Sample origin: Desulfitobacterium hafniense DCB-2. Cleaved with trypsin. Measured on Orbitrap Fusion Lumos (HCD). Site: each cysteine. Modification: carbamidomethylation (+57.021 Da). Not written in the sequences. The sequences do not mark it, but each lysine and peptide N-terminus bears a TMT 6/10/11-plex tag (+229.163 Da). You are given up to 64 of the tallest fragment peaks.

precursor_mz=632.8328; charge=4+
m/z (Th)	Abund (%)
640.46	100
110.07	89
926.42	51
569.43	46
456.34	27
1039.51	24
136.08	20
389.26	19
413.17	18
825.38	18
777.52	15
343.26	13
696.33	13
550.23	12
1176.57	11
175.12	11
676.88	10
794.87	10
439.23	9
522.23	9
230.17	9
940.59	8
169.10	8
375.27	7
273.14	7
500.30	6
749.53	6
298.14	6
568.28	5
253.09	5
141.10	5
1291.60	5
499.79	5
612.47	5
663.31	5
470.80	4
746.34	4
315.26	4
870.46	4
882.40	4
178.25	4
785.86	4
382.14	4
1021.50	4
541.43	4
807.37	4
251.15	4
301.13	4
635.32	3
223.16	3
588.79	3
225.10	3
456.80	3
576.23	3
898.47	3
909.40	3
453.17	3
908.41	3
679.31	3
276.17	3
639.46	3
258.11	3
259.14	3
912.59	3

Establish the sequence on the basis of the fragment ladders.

Charge 4+ and m/z 632.8328 put the neutral mass of the precursor at 2527.302 Da.

y series | from C-terminus | start H2O + H+ (19.018):
y1 175.12: +156.10 = R
y2 276.17: +101.05 = T
y3 439.23: +163.06 = Y
y4 568.28: +129.05 = E
y5 696.33: +128.05 = Q
y6 825.38: +129.05 = E
y7 926.42: +101.04 = T
y8 1039.51: +113.09 = L/I
y9 1176.57: +137.06 = H
y10 1291.60: +115.03 = D
The last y ion falls 1236.71 short of MH+, which corresponds to a gap that this step does not resolve

Stepping through the b ions from the N-terminus, beginning from a proton (1.007):
b1 343.26: +342.25 = L/I with the terminal +229.16
b2 456.34: +113.08 = L/I
b3 569.43: +113.09 = L/I
b4 640.46: +71.03 = A
b5 777.52: +137.06 = H
b6 940.59: +163.07 = Y

b 940.59 plus y 1291.60 differs from the neutral mass plus two protons by 297.13 = a gap that this step does not resolve

From these steps alone: LLLAHY{297.13}DHLTEQEYTR. L stands for leucine or isoleucine, which have the same mass.

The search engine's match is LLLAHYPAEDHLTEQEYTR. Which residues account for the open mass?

297.13 = PAE (calculated 297.132)
Total: 2527.291 Da calculated, 2527.302 Da from the precursor.

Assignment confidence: almost certain, 99%
Annotated peaks: 640.46 [b_4]; 110.07 [imm. H]; 926.42 [y_7]; 569.43 [b_3]; 456.34 [b_2]; 1039.51 [y_8]; 136.08 [imm. Y]; 389.26 [b_5²⁺]; 413.17 [internal PAED]; 825.38 [y_6]; 777.52 [b_5]; 343.26 [b_1]; 696.33 [y_5]; 550.23 [internal PAEDH]; 1176.57 [y_9]; 175.12 [y_1]; 676.88 [b_10²⁺]; 794.87 [y_13²⁺]; 439.23 [y_3]; 230.17 [whole tag]; 940.59 [b_6]; 169.10 [internal PA]; 273.14 [internal HY-CO]; 749.53 [a_5]; 298.14 [internal PAE]; 568.28 [y_4]; 253.09 [internal DH]; 141.10 [internal PA-CO]; 1291.60 [y_10]; 612.47 [a_4]; 663.31 [internal PAEDHL]; 470.80 [b_6²⁺]; 746.34 [y_12²⁺]; 315.26 [a_1]; 785.86 [y_13-H2O²⁺]; 382.14 [internal EDH]; 1021.50 [y_8-H2O]; 541.43 [a_3]; 807.37 [y_6-H2O]; 251.15 [internal HL]; 301.13 [internal HY]; 223.16 [internal HL-CO]; 588.79 [y_9²⁺]; 225.10 [internal DH-CO]; 909.40 [y_7-NH3]; 453.17 [internal AEDH]; 908.41 [y_7-H2O]; 679.31 [y_5-NH3]; 276.17 [y_2]; 258.11 [internal EQ]; 259.14 [y_2-NH3]; 912.59 [a_6]